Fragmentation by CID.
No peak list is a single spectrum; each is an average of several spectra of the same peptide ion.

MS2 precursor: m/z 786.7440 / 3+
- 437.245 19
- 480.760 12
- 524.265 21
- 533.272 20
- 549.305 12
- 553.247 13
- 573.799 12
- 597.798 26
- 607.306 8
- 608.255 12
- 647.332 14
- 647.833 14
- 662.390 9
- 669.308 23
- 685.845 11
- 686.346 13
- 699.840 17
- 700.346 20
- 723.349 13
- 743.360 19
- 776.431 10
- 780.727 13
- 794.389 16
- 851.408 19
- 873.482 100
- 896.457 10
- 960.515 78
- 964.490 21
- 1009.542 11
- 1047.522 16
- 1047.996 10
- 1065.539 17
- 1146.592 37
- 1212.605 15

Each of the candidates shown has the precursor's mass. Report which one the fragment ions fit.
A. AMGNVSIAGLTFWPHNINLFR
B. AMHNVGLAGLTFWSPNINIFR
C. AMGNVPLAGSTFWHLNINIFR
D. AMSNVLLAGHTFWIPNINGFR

Selected: B, AMHNVGLAGLTFWSPNINIFR.

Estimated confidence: 0.99
Ions assigned: 873.482 is y7; 960.515 is y8; 1146.592 is y9; 597.798 is b12-H2O(2+); 524.265 is b11-H2O(2+); 964.490 is b10; 533.272 is b11(2+); 700.346 is b13(2+) iso1; 743.360 is b14(2+); 851.408 is b9; 437.245 is y7(2+); 1065.539 is b11; 699.840 is b13(2+); 1047.522 is b11-H2O; 794.389 is b8; 1212.605 is b12; 647.833 is y10(2+) iso1; 647.332 is y10(2+); 553.247 is b5; 723.349 is b7; 780.727 is parent-H2O(3+); 480.760 is y8(2+); 549.305 is y4; 573.799 is y9(2+); 776.431 is y6; 662.390 is y5